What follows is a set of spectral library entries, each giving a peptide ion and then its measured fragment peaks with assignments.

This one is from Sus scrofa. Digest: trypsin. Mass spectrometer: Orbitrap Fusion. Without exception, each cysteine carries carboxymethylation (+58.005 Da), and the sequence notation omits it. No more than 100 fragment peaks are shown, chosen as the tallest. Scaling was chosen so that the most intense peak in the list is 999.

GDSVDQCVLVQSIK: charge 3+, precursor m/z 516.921
```
130.050 <103>
130.086 <228> y1-NH3
133.061 <70>
134.027 <156>
136.076 <356>
143.118 <89>
144.102 <66>
145.061 <61> a2
147.077 <82>
147.113 <305> y1
159.092 <92>
159.113 <153>
173.056 <85> b2
173.129 <92>
173.469 <80>
175.119 <185>
185.165 <473>
187.109 <98>
187.144 <79>
197.129 <67>
199.181 <501>
201.124 <181>
213.160 <149>
215.139 <80>
226.119 <57>
227.176 <217>
228.136 <81>
233.165 <60>
235.118 <77>
241.083 <67>
242.078 <69> b3-H2O
242.187 <61> y2-H2O
244.094 <151>
244.167 <66>
249.161 <209>
260.088 <60> b3
260.198 <212> y2
277.156 <75>
288.204 <151>
297.157 <66>
301.187 <72>
313.116 <63>
313.153 <166>
329.181 <78> int QSI
341.148 <115> b4-H2O
347.231 <199> y3
357.216 <63>
405.109 <102> int DQC
409.219 <68>
410.241 <126>
423.262 <147>
426.237 <93>
428.251 <62> int LVQS
444.248 <132>
449.222 <66>
457.280 <154> y4-H2O
458.265 <175> y4-NH3
475.289 <295> y4
477.279 <215>
494.300 <300>
523.315 <61>
539.322 <118>
548.288 <75>
557.330 <226> y5-NH3
558.810 <341>
574.359 <889> y5
588.344 <64>
597.305 <112>
601.358 <66>
603.303 <92>
607.384 <229>
615.353 <338>
620.400 <64>
628.407 <68>
661.367 <115>
685.395 <95>
687.443 <999> y6
694.354 <158>
736.426 <192>
745.251 <125> b7-H2O
755.417 <57>
763.263 <75> b7
776.406 <56>
786.511 <148> y7
797.408 <56>
805.451 <64>
806.450 <89>
807.435 <187>
808.440 <205>
813.481 <145>
814.454 <100>
817.444 <58>
818.422 <81>
820.436 <58>
844.316 <75> b8-H2O
865.469 <233>
943.484 <113>
947.524 <188> y8
953.545 <202>
1116.608 <172>
```
Chance of being right: 0.90